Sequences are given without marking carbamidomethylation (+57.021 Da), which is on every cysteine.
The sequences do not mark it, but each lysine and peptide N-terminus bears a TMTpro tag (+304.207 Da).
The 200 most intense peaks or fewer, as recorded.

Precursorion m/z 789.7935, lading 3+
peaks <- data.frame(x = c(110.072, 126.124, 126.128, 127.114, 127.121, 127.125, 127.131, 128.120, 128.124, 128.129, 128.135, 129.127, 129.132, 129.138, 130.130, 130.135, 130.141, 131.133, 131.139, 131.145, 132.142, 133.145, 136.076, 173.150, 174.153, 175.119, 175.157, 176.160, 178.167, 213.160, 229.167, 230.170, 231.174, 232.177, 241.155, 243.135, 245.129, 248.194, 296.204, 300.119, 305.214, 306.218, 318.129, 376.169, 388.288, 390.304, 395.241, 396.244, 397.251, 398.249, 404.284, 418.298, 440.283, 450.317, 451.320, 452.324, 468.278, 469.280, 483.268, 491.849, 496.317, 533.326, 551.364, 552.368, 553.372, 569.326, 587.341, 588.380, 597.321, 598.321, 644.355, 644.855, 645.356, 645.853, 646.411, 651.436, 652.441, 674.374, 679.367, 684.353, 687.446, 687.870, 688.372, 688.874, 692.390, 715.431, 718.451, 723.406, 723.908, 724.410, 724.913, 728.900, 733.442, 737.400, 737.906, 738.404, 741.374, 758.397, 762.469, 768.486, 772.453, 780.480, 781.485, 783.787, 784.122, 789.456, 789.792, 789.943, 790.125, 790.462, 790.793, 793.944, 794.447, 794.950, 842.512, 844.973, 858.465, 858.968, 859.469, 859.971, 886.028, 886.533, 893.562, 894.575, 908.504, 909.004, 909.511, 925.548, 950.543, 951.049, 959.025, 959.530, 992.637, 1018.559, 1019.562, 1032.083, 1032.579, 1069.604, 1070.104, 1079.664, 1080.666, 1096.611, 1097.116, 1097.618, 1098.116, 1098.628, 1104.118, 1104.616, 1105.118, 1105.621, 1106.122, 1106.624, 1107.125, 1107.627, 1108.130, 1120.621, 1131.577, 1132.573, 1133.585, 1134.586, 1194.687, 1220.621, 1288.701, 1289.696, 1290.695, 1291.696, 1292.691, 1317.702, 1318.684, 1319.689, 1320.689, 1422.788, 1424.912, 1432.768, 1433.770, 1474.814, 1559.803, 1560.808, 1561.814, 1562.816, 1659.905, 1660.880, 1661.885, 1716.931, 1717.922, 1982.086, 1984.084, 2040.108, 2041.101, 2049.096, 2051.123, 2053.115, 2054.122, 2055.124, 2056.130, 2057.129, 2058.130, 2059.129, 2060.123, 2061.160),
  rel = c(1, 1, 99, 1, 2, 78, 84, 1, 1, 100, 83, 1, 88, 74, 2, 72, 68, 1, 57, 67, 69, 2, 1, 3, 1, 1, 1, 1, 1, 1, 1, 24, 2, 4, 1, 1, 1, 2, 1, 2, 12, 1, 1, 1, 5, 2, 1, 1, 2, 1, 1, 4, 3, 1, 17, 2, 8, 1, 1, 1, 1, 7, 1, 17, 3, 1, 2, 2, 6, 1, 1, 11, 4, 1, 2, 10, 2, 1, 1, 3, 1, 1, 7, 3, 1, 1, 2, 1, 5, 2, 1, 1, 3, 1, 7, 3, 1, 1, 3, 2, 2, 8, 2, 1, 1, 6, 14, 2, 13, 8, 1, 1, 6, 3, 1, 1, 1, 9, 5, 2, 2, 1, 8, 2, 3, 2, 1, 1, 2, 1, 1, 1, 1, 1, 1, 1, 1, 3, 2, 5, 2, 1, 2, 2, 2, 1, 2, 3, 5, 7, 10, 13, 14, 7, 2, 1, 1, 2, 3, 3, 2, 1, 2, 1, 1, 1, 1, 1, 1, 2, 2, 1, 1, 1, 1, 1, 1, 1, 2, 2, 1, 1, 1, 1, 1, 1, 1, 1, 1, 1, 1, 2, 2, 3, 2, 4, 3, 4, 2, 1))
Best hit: YESGKDSVLEVTK (prob. 99%)
Chemical formula: C87[13C]21H178N18[15N]6O33; Calculated monoisotopic mass: 2366.3515 Da; Intensity explained: 82%; Bond coverage: 12 of 12; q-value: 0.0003; Stretches of unproven order: none
Peak identities: 126.124 (reporter ion), 126.128 (reporter ion), 127.121 (reporter ion), 127.125 (reporter ion), 127.131 (reporter ion), 128.124 (reporter ion), 128.129 (reporter ion), 128.135 (reporter ion), 129.127 (reporter ion), 129.132 (reporter ion), 129.138 (reporter ion), 130.130 (reporter ion), 130.135 (reporter ion), 130.141 (reporter ion), 131.133 (reporter ion), 131.139 (reporter ion), 131.145 (reporter ion), 132.142 (reporter ion), 133.145 (reporter ion), 136.076 (imm Y), 213.160 (internal VL), 243.135 (internal LE), 305.214 (intact tag), 306.218 (intact tag 13C), 440.283 (a1), 451.320 (y1), 452.324 (y1 13C), 468.278 (b1), 469.280 (b1 13C), 552.368 (y2), 553.372 (y2 13C), 569.326 (a2), 587.341 (b5++), 597.321 (b2), 598.321 (b2 13C), 644.855 (b6++), 645.356 (b6++ 13C), 645.853 (b6++ 13C2), 651.436 (y3), 652.441 (y3 13C), 679.367 (b7-H2O++), 684.353 (b3), 688.372 (b7++), 688.874 (b7++ 13C), 692.390 (internal SGKD), 728.900 (b8-H2O++), 737.906 (b8++), 738.404 (b8++ 13C), 741.374 (b4), 762.469 (y4-H2O), 780.480 (y4), 781.485 (y4 13C), 783.787 (precursor-H2O+++), 784.122 (precursor-H2O+++ 13C), 789.792 (precursor+++), 790.125 (precursor+++ 13C), 790.462 (precursor+++ 13C2), 790.793 (precursor+++ 13C3), 794.447 (b9++), 794.950 (b9++ 13C), 842.512 (y10++), 858.968 (b10++), 859.469 (b10++ 13C), 859.971 (b10++ 13C2), 886.028 (y11++), 886.533 (y11++ 13C), 893.562 (y5), 908.504 (b11++), 909.004 (b11++ 13C), 909.511 (b11++ 13C2), 950.543 (y12++), 951.049 (y12++ 13C), 959.025 (b12++), 959.530 (b12++ 13C), 992.637 (y6), 1079.664 (y7), 1080.666 (y7 13C), 1194.687 (y8), 1288.701 (b6), 1289.696 (b6 13C), 1290.695 (b6 13C2), 1291.696 (b6 13C3), 1474.814 (b8), 1716.931 (b10), 1717.922 (b10 13C)

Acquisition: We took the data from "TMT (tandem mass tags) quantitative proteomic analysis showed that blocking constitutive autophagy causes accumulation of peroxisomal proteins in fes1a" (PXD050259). Taxonomy: Arabidopsis thaliana. Sample details: material: seedlings; medium: MS solid medium. Digestion of the proteins employed trypsin. Spectra were recorded on Q Exactive HF using HCD fragmentation.